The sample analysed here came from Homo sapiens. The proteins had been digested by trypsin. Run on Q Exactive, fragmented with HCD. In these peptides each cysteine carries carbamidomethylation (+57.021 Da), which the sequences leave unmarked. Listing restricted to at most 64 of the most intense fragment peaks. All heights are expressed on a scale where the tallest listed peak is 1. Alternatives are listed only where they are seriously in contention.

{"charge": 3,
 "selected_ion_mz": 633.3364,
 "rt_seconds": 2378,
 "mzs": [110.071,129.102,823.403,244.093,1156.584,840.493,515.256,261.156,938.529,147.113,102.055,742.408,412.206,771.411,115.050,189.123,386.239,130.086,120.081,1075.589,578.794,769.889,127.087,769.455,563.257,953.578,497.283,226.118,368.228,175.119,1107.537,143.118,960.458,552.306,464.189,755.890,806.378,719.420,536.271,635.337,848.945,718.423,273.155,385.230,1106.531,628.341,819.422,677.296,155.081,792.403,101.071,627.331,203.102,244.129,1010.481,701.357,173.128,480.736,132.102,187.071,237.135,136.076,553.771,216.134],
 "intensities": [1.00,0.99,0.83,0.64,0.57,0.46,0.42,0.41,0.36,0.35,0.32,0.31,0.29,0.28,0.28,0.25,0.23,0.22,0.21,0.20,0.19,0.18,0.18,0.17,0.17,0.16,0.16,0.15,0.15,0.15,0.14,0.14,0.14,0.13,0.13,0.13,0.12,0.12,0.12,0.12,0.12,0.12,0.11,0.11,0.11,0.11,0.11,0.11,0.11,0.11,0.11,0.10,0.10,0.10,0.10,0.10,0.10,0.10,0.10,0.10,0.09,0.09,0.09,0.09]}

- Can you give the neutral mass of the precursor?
  1896.987 Da, where the mass equals 3 times (m/z − 1.00728).

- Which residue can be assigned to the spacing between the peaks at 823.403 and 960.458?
  A difference of 137.055 is observed; it matches histidine (H), residue mass 137.059.

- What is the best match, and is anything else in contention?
  1. GGELGSKIPVHPNDHVNK, 99%

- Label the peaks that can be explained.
  y1 (147.113), y2 (261.156), y4 (497.283), y7 (823.403), y7(2+) (412.206), y8 (960.458), y8(2+) (480.736), y10 (1156.584), y10(2+) (578.794), y11(2+) (635.337), y14(2+) (771.411), y15(3+) (552.306), b2 (115.050), b3 (244.093), b8 (742.408), b10 (938.529), b11 (1075.589), b14(2+) (701.357), b15(2+) (769.889), b16(2+) (819.422), y1-H2O (129.102), y1-NH3 (130.086), y2-NH3 (244.129), y7-NH3 (806.378), prec-H2O(3+) (627.331), int. GE (187.071), int. SK (216.134), int. VH (237.135), int. GSK (273.155), int. LGSK (386.239), int. HPND (464.189), int. PNDHV (563.257), int. PNDHVN (677.296), E immonium (102.055), H immonium (110.071)